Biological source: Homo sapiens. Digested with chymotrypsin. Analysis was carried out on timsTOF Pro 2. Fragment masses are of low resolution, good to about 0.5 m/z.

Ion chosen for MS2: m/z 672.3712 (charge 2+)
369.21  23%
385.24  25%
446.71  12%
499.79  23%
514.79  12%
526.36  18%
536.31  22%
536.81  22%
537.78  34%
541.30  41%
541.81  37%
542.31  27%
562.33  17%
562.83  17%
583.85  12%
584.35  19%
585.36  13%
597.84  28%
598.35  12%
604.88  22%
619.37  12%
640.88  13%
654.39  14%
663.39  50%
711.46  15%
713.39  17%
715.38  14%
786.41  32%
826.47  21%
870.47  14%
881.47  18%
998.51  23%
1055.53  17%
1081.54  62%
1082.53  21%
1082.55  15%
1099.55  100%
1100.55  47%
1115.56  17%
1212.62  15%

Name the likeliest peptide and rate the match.
AEIAKAELDGTIL
Chance of being right: 99%

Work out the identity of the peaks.
* 385.24 = b4
* 499.79 = b10++
* 584.35 = b6
* 663.39 = precursor-H2O++
* 713.39 = b7
* 826.47 = b8
* 998.51 = b10
* 1081.54 = b11-H2O
* 1099.55 = b11
* 1100.55 = b11 isotope
* 1212.62 = b12

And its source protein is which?
Paraspeckle component 1 (PSPC1, Q8WXF1), residues 130 to 142.

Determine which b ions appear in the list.
b4, b6, b7, b8, b10, b11 and b12.

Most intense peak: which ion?
The identity of the m/z 1099.55 peak is b11: the first 11 residues (AEIAKAELDGT), charge 1+.